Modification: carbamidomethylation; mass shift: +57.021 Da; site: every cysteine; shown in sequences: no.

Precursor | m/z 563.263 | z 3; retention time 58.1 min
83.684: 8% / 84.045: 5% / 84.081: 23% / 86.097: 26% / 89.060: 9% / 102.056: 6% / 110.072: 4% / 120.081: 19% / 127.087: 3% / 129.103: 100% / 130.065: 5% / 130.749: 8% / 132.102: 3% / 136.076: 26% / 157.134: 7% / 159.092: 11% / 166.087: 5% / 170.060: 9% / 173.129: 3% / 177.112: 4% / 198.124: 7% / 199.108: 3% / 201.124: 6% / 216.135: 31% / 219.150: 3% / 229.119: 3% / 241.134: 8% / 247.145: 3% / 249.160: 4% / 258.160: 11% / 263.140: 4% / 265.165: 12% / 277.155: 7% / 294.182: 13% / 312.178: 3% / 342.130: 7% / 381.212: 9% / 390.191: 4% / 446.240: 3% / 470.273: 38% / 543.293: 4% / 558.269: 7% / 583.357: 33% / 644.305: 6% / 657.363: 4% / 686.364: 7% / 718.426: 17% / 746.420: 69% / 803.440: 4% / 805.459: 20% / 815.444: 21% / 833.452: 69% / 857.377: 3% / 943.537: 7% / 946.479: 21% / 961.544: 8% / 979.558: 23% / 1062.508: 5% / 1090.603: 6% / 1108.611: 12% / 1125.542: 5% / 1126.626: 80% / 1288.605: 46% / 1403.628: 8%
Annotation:
558.269 → y4+
686.364 → y5+ +K
946.479 → y7+ +PY
644.305 → y10++ +PED
258.160 → a2+
84.045 → immonium E-H2O
84.081 → immonium K-NH3
102.056 → immonium E
136.076 → immonium Y
159.092 → immonium W
Peptide call: WVDPEDPYKGYRY - good
Elemental formula: C80H106N18O23 | Explained intensity: 13% | Cleavages seen: 4 of 12 | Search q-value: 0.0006 | Protein match: Acetyl-CoA carboxylase 1 (ACACA, Q13085) | Species: Homo sapiens | Residues the ladder does not order: W1-D3, P4-D6, P7-Y8, G10-Y13

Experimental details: The sample is from Homo sapiens. The study profiles MHC class I-presented peptides of human induced pluripotent stem cells to find pluripotency-associated peptides that could serve as shared tumor-specific antigens. Three iPSC lines were analysed either untreated or after interferon gamma treatment to raise MHC-I levels, each in two technical injections. Sample conditions: strain: Fibro-iPSC; material: cells; treatment: untreated; extract: MHC class I immunoprecipitation (W6/32). Protease treatment was omitted before the peptides were measured. Acquired on Q Exactive HF.